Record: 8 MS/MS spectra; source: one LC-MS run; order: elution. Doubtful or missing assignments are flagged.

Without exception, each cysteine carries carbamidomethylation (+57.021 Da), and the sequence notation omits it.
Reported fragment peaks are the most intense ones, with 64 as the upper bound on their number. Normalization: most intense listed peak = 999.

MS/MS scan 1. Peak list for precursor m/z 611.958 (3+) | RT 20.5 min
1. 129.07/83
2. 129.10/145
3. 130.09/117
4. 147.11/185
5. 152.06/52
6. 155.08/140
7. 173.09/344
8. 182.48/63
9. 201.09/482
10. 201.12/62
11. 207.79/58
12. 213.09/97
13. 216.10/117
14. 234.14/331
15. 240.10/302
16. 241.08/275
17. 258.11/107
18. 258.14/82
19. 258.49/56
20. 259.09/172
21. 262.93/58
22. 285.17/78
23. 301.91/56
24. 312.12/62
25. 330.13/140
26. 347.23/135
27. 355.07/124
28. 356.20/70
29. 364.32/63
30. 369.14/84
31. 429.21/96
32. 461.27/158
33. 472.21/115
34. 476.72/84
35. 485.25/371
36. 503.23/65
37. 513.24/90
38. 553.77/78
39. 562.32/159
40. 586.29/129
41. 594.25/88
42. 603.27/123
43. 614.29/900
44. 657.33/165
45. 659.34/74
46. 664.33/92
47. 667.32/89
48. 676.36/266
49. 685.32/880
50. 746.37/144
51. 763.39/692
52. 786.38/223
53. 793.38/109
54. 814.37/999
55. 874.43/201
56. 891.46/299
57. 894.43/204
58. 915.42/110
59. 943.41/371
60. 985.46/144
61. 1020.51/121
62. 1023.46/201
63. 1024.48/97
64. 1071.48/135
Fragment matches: 147.11 y1, 234.14 y2, 347.23 y3, 461.27 y4, 562.32 y5, 676.36 y6, 763.39 y7, 891.46 y8, 1020.51 y9, 285.17 b2, 356.20 b3, 485.25 b4, 614.29 b5, 685.32 b6, 814.37 b7, 943.41 b8, 472.21 b8^2, 1071.48 b9, 129.10 y1-H2O, 130.09 y1-NH3, 659.34 y6-NH3, 746.37 y7-NH3, 874.43 y8-NH3, 667.32 b6-H2O, 586.29 a5, 657.33 a6, 786.38 a7, 915.42 a8, 173.09 AE-CO internal, 201.09 AE internal, 201.12 LS internal, 216.10 QS internal, 240.10 EQ-H2O internal, 241.08 EE-H2O internal, 258.11 EQ internal, 259.09 EE internal, 312.12 AEE-H2O internal, 330.13 AEE internal
Call: RQAEEAEEQSNTNLSK, firm
From protein: Myosin-2 (Myh2, G3UW82); Observed mass: 1832.852 Da; Order not fixed by the main ion series: R1-Q2

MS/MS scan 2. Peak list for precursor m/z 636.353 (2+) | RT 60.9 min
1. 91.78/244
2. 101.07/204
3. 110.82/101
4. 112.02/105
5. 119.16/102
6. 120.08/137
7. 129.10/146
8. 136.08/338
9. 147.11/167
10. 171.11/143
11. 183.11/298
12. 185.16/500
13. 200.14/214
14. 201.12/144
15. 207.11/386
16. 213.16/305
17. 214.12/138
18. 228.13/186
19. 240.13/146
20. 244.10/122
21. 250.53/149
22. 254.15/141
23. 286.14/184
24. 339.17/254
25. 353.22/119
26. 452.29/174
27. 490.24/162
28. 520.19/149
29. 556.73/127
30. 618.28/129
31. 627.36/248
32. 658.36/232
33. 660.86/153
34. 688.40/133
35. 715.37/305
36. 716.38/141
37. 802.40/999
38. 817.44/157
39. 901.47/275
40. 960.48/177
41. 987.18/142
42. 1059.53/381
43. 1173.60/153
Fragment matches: 658.36 y6, 715.37 y7, 802.40 y8, 901.47 y9, 1059.53 y11, 213.16 b2, 353.22 b4-H2O, 452.29 b5-H2O, 185.16 a2, 627.36 p-H2O^2
Call: VLGTVSGPDSLAR, good
From protein: Visual system homeobox 2 (Vsx2, Q61412); Observed mass: 1270.691 Da; Order not fixed by the main ion series: V1-L2, G3-T4, P8-R13

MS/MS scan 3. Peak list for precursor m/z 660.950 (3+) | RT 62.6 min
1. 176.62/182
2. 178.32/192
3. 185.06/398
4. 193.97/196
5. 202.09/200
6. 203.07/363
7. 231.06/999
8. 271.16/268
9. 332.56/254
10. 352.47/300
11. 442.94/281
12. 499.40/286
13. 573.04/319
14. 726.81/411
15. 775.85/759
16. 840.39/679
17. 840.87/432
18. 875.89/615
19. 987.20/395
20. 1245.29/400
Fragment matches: 775.85 y12^2, 840.39 y13^2, 875.89 y14^2, 231.06 b2, 203.07 a2
Call: DDAEVERLTCEEEEEK, tentative
Observed mass: 1979.828 Da

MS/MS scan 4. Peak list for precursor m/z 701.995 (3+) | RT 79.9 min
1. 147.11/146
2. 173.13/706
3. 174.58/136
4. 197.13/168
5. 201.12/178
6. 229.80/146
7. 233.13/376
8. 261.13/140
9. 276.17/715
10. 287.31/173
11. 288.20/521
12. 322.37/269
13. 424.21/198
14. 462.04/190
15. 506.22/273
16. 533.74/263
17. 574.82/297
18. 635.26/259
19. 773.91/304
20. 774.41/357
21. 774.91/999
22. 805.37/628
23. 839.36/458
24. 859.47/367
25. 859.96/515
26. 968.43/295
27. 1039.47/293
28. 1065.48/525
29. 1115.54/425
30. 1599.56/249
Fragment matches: 276.17 y2, 506.22 y4, 635.26 y5, 805.37 y7, 968.43 y8, 1065.48 y9, 839.36 y14^2, 201.12 b2, 1039.47 b9, 173.13 a2
Call: SLPEHFQAEPYGLEDDTR, good
From protein: Splicing regulator ARVCF (Arvcf, P98203); Observed mass: 2102.963 Da; Order not fixed by the main ion series: S1-L2, P3-E4, H5-E9, G12-L13, T17-R18

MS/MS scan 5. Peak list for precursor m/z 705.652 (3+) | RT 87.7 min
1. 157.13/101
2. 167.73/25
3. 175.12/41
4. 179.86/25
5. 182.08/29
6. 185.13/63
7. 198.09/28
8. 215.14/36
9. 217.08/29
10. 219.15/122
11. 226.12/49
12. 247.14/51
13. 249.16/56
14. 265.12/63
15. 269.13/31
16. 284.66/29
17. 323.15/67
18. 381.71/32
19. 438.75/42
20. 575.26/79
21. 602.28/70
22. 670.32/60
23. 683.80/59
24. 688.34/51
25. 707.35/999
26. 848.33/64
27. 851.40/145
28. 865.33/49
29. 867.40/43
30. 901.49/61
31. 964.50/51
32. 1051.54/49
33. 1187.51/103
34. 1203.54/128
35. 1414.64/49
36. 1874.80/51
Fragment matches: 182.08 y1, 575.26 y5, 688.34 y6, 851.40 y7, 964.50 y8, 865.33 b10, 265.12 a2
Call: YEGSGDGGAAAQSLYIANHAY, good
From protein: Fructose-bisphosphate aldolase C (Aldoc, P05063); Observed mass: 2113.934 Da; Order not fixed by the main ion series: Y1-A10, A11-S13, A17-A20

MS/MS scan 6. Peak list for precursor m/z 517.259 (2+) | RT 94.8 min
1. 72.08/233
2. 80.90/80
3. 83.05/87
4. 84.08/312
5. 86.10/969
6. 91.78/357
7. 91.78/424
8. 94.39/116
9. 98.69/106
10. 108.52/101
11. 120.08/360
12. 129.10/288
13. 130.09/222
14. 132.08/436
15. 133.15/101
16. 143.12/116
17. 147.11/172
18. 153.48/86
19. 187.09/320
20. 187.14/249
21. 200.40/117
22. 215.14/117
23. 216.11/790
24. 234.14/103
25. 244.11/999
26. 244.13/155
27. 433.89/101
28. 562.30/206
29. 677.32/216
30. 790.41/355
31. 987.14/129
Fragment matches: 147.11 y1, 234.14 y2, 562.30 y5, 677.32 y6, 790.41 y7, 244.11 b2, 129.10 y1-H2O, 130.09 y1-NH3, 216.11 a2, 84.08 imm K-NH3, 86.10 imm L/I
Call: GWIDWAASK, firm
From protein: Protein NDRG3 (Ndrg3, Q9QYF9); Observed mass: 1032.503 Da; Order not fixed by the main ion series: G1-W2, W5-A7

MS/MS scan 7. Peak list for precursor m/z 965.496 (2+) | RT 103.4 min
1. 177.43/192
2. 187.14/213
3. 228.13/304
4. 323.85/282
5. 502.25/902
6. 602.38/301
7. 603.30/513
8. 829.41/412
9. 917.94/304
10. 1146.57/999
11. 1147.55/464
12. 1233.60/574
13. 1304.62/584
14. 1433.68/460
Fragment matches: 502.25 y4, 603.30 y5, 1146.57 y10, 1233.60 y11, 1304.62 y12, 1433.68 y13, 829.41 y15-NH3^2, 228.13 VQ internal
Call: VGVQLEASPDFLATPEEK, good
From protein: Alpha-2-macroglobulin-P (A2m, Q6GQT1); Observed mass: 1928.977 Da; Order not fixed by the main ion series: V1-L5, P9-A13, P15-K18

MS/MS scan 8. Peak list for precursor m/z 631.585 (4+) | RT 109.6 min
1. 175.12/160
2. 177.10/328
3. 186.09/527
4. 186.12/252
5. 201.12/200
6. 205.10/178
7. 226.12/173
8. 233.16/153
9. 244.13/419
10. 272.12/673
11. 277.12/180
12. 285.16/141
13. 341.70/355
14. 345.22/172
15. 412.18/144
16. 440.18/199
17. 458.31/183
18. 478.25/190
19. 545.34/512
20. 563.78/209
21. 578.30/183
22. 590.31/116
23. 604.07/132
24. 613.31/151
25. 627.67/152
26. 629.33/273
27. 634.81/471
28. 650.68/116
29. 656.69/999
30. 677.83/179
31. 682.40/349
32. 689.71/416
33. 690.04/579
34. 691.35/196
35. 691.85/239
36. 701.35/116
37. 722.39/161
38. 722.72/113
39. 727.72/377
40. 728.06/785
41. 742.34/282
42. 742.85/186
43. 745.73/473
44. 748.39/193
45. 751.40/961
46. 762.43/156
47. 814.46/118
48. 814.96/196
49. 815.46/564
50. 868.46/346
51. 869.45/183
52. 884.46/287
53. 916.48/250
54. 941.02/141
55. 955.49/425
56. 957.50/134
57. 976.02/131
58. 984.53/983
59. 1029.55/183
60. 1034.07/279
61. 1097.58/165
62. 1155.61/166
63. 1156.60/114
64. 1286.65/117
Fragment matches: 175.12 y1, 345.22 y3, 458.31 y4, 545.34 y5, 682.40 y6, 341.70 y6^2, 868.46 y8, 955.49 y9, 478.25 y9^2, 1155.61 y11, 578.30 y11^2, 762.43 y14^2, 884.46 y16^2, 941.02 y17^2, 627.67 y17^3, 984.53 y18^2, 656.69 y18^3, 1034.07 y19^2, 689.71 y19^3, 727.72 y20^3, 751.40 y21^3, 272.12 b3, 440.18 b5-NH3, 244.13 a3, 186.09 AN internal, 201.12 SI internal, 285.16 VAN internal, 690.04 y19^3 isotope, 728.06 y20^3 isotope
Call: DGVANVSIEDRVISLSGEHSIIGR, firm
From protein: Superoxide dismutase [Cu-Zn] (Sod1, P08228); Observed mass: 2522.311 Da; Order not fixed by the main ion series: D1-V3, E9-D10, R11-I13, S14-L15, G17-E18, I22-G23

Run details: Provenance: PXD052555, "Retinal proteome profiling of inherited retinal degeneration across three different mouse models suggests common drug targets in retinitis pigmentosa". Species of origin: Mus musculus. Frozen retinas ground in liquid nitrogen, lysed in SDC buffer, reduced with TCEP, alkylated with chloroacetamide, digested with Lys-C and trypsin, desalted on C18; label-free DDA LC-MS/MS on Q Exactive, MaxQuant/MaxLFQ quantification. Conditions of this sample: material: retina; genotype: Pde6b rd10 homozygous; health: retinitis pigmentosa model; time: postnatal day 38; setting: dark rearing to postnatal day 28, then cyclic light rearing for 9 days; sex: female. The protease used was trypsin. MS2 spectra: HCD, acquired on Q Exactive.